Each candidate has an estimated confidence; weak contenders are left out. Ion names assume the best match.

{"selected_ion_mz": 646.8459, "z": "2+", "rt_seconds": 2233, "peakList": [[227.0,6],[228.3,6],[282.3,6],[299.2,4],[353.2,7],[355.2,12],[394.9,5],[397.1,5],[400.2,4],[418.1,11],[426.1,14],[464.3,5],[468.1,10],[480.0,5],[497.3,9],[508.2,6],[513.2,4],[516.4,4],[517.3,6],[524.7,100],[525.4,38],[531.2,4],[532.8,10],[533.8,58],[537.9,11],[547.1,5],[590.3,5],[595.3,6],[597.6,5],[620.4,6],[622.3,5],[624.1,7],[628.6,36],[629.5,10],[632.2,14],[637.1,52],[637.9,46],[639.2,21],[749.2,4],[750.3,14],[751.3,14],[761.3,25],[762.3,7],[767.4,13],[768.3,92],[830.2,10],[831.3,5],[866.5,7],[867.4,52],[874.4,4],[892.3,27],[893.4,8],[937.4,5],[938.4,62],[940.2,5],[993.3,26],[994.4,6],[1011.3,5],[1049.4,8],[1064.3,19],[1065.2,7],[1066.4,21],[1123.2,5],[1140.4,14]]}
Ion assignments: 227.0 b2; 353.2 y3; 355.2 b3; 426.1 b4; 468.1 y4; 497.3 a5; 525.4 b5 or y5; 533.8 y10++; 590.3 y11++; 622.3 y6-NH3; 639.2 y6; 750.3 b7-H2O or y7-H2O; 768.3 y7; 867.4 y8; 938.4 y9; 940.2 b9; 993.3 b10-H2O; 1011.3 b10; 1049.4 y10-NH3; 1066.4 y10; 1140.4 b11
Possible peptides:
  LLQAVENGDAEK(+6.02): 99%
Modified residues: a heavy SILAC label on K12
Elemental formula: C48[13C]6H91N15O21
Error: +4.4 ppm
Share of listed intensity explained: 47%
Bonds covered: 10 of 11
Taxon: Mus musculus
Observed mass: 1291.677 Da
Residues whose order the peaks leave open: N7-G8

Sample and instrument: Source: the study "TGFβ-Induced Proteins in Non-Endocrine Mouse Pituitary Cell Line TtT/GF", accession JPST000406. Taxon: Mus musculus. Digestion of the proteins employed trypsin. Acquired on LTQ Orbitrap. Fragments were measured at unit resolution, so match them within 0.5 m/z.